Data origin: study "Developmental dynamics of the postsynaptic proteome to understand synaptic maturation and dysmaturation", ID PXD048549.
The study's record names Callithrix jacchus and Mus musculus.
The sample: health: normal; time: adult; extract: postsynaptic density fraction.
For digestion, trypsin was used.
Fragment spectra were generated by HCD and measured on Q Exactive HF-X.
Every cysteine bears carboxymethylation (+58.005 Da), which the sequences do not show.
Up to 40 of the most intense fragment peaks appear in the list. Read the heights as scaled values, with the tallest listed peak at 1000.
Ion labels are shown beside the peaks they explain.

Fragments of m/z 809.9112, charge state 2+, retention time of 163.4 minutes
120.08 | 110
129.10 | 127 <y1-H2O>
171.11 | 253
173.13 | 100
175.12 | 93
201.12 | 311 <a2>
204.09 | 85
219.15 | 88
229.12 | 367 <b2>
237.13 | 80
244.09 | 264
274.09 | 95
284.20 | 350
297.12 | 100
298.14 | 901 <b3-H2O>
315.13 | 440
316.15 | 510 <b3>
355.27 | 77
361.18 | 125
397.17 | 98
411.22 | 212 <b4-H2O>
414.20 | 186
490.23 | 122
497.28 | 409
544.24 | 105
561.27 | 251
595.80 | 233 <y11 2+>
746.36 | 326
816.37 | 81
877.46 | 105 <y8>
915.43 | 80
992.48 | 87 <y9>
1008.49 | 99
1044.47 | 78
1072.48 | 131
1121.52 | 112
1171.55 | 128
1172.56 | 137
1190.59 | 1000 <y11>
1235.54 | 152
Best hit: DLSIPTDASSEKVEK (strong)
Modified residues: none | Precursor mass error: -1.2 ppm | Matched intensity: 45% | Backbone bonds with an ion: 5 of 14 | Protein: Microtubule-associated protein (MAP2, A0A2R8P7U8) | Organism: Callithrix jacchus